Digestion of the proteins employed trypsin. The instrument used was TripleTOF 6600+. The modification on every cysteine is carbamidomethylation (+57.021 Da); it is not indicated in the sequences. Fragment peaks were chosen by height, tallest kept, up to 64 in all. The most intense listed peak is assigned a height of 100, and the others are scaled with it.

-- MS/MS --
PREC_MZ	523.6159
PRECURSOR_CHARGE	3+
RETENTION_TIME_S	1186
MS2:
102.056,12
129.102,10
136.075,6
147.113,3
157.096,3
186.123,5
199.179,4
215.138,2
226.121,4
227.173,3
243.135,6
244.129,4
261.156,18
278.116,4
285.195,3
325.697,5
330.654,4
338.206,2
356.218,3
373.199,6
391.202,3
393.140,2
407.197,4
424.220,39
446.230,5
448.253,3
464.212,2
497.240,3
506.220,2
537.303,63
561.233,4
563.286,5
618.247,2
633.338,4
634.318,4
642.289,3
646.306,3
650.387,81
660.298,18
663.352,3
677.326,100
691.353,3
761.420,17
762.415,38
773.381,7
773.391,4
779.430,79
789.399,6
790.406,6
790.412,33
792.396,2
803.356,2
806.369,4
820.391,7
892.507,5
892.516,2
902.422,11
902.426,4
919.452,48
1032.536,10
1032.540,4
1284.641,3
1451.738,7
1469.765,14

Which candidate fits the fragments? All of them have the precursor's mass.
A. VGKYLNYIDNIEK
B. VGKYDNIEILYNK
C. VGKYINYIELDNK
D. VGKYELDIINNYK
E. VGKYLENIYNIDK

Which one? B, VGKYDNIEILYNK.

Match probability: 0.99
Fragment matches:
* 102.056 = imm. E
* 129.102 = a2
* 136.075 = imm. Y
* 147.113 = y1
* 157.096 = b2
* 186.123 = int. GK
* 199.179 = int. IL-CO
* 215.138 = int. IE-CO
* 227.173 = int. IL
* 243.135 = int. IE
* 244.129 = y2-NH3
* 261.156 = y2
* 285.195 = b3
* 325.697 = y5++
* 330.654 = b6-NH3++
* 338.206 = int. IEI-H2O
* 356.218 = int. IEI
* 393.140 = int. YDN
* 407.197 = y3-NH3
* 424.220 = y3
* 448.253 = b4
* 464.212 = int. GKYD
* 537.303 = y4
* 563.286 = b5
* 634.318 = y10-NH3++
* 650.387 = y5
* 660.298 = b6-NH3
* 677.326 = b6
* 761.420 = y6-H2O
* 762.415 = a7
* 773.381 = b7-NH3
* 779.430 = y6
* 790.412 = b7
* 892.516 = y7
* 902.426 = b8-NH3
* 919.452 = b8
* 1032.536 = b9
* 1284.641 = y10
* 1469.765 = y12